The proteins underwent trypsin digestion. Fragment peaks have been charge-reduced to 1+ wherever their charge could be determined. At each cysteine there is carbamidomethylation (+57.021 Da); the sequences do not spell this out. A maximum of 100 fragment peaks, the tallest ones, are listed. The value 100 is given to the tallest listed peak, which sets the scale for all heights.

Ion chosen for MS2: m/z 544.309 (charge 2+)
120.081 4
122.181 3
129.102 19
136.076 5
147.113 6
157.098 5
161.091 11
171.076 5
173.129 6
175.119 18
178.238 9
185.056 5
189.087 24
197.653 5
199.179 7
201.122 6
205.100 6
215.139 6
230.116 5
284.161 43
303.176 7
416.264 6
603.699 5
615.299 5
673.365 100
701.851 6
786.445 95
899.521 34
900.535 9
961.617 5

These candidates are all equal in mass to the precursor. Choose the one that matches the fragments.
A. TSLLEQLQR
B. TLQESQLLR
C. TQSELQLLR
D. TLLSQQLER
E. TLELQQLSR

A: TSLLEQLQR. The matched b and y ions number 7 for A, 2 for B, 2 for C, 3 for D and 2 for E.

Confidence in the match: 0.99
Peak annotations: 161.091 = a2, 171.076 = b2-H2O, 173.129 = internal SL-CO, 175.119 = y1, 189.087 = b2, 201.122 = internal SL, 284.161 = b3-H2O, 303.176 = y2, 416.264 = y3, 673.365 = y5, 786.445 = y6, 899.521 = y7